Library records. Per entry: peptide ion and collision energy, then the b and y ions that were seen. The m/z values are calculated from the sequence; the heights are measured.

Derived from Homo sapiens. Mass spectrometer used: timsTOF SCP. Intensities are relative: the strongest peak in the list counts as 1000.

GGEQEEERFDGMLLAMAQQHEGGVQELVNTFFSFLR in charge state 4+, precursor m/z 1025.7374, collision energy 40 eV
522.303[397] [y4];589.241[739] [b10++];669.372[472] [y5];831.875[1000] [b15++];917.488[416] [y7];932.914[609] [b17++];1031.531[484] [y8];1130.599[112] [y9]
1194.023[516] [b21++];1234.497[248] [b11];1300.579[590] [b24++]

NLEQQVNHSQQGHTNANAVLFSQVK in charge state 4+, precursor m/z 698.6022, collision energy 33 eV
608.340[1000] [y5];613.294[554] [b5];712.362[696] [b6];721.424[589] [y6];891.530[375] [y8]

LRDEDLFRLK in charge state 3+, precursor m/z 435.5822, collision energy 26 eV
282.187[1000] [y4++];338.729[850] [y5++];416.298[572] [y3];514.262[526] [b4];523.275[751] [b8++];563.366[584] [y4];596.328[572] [y9++];629.289[468] [b5]
676.450[341] [y5];742.373[133] [b6];791.477[561] [y6]

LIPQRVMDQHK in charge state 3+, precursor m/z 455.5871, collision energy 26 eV
284.172[250] [y2];412.230[139] [y3];521.267[176] [y8++];527.257[120] [y4];569.793[1000] [y9++];626.335[277] [y10++];658.298[148] [y5];757.366[138] [y6]
913.467[103] [y7]

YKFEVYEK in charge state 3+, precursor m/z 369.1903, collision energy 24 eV
276.155[364] [y2];292.166[544] [b2];439.219[1000] [y3];439.234[553] [b3];471.750[567] [y7++];538.287[300] [y4];568.277[281] [b4];667.330[461] [y5]
667.345[355] [b5];814.398[479] [y6]

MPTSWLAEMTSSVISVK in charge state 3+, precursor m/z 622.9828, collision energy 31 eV
333.213[697] [y3];410.742[958] [y8++];446.297[584] [y4];603.260[408] [b5];716.344[1000] [b6];719.430[451] [y7];787.381[134] [b7];820.477[303] [y8]
916.423[134] [b8]